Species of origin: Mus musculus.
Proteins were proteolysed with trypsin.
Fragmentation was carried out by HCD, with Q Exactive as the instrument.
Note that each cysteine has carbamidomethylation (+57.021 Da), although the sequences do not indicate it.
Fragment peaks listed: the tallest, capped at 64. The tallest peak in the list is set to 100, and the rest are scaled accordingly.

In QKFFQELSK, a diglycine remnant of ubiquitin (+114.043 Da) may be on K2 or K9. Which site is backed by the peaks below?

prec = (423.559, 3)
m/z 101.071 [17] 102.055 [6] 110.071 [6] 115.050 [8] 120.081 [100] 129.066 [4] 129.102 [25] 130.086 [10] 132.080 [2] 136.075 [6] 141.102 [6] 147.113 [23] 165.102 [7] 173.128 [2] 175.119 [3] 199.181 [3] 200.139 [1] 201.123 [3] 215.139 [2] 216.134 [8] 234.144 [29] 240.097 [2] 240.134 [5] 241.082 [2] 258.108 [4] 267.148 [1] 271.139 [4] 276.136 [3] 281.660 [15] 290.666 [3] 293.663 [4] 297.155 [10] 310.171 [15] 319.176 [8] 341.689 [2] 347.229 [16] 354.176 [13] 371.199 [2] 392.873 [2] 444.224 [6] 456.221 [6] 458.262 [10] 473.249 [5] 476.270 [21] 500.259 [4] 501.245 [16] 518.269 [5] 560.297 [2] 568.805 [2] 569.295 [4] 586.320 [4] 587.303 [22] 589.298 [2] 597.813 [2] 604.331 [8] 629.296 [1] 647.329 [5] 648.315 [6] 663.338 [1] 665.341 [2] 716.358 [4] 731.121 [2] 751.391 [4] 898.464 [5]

It is K2, and not K9, that fits y1+ at 147.113, y2+ at 234.144 and y4+ at 476.270. The modified site is K2, giving QK[GG]FFQELSK.

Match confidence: almost certain
Ions assigned:
mz,ion
101.071,a1+
102.055,E immonium
120.081,F immonium
129.102,y1-H2O+
130.086,y1-NH3+
147.113,y1+
173.128,int. LS-CO
201.123,int. LS
216.134,y2-H2O+
234.144,y2+
240.097,int. QE-H2O
258.108,int. QE
276.136,int. FQ
293.663,y5-H2O++
347.229,y3+
354.176,b2-NH3+
371.199,b2+
458.262,y4-H2O+
476.270,y4+
500.259,b3-H2O+
501.245,b3-NH3+
518.269,b3+
586.320,y5-H2O+
587.303,y5-NH3+
604.331,y5+
647.329,b4-H2O+
648.315,b4-NH3+
665.341,b4+
751.391,y6+
898.464,y7+